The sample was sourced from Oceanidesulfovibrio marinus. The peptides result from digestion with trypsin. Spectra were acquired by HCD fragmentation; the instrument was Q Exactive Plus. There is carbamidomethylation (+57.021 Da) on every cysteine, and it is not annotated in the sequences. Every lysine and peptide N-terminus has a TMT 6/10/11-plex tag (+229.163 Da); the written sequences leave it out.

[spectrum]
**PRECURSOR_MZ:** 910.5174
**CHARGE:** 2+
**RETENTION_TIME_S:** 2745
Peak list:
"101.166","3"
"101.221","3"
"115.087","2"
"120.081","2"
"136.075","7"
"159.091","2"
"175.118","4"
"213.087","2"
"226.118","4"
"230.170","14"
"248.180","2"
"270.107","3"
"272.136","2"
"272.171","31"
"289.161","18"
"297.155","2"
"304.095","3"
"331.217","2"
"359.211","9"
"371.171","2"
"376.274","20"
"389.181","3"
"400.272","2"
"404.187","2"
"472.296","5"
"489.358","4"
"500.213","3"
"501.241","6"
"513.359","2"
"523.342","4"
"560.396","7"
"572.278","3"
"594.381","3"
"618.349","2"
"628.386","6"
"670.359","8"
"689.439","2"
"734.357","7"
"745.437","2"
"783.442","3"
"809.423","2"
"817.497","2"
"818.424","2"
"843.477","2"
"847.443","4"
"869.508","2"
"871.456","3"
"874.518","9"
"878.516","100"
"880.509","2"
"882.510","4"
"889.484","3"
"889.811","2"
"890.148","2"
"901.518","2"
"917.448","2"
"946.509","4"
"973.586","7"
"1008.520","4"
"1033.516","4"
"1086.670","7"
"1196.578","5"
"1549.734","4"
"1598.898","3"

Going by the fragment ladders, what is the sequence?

The precursor ion (m/z 910.5174, charge 2+) has a neutral mass of 1819.020 Da.

The y series is read from the C-terminus and starts from water plus a proton (19.018):
y1 376.274: +357.256 = K(+229.16)
y2 489.358: +113.084 = L/I
y3 560.396: +71.038 = A
y4 689.439: +129.043 = E
y ion 817.497: +128.058 = a gap that may be Q, or A + G (this step gives no order)
y ion 874.518: +57.021 = G
y ion 973.586: +99.068 = V
y ion 1086.670: +113.084 = L/I
Delta (MH+ - last y): 733.36 = unidentified residues

The b series goes from the N-terminus, and its starting value is a proton (1.007):
b1 359.211: +358.204 = E with the terminal +229.16
b2 472.296: +113.085 = L/I
b4 734.357: +262.061 = a gap that may be D + M(+15.99), or M + M (this step gives no order)
b5 847.443: +113.086 = L/I
b6 946.509: +99.066 = V

That gives EL[gap 262.061]LVG[gap 128.058]EALK; these steps do not settle the rest. Any L could be I.

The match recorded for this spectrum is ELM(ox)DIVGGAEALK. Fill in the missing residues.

Gap 262.061 -> M(ox)D (262.062)
Gap 128.058 -> GA (128.059)
Whole peptide: calculated 1819.017 Da, measured 1819.020.

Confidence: 0.99
Explained peaks:
  230.17 cleaved tag
  331.22 a1
  359.21 b1
  376.27 y1
  472.30 b2
  489.36 y2
  560.40 y3
  670.36 b4-CH4SO
  689.44 y4
  734.36 b4
  783.44 b5-CH4SO
  817.50 y6
  847.44 b5
  874.52 y7
  878.52 prec-CH4SO(2+)
  882.51 b6-CH4SO
  946.51 b6
  973.59 y8
  1086.67 y9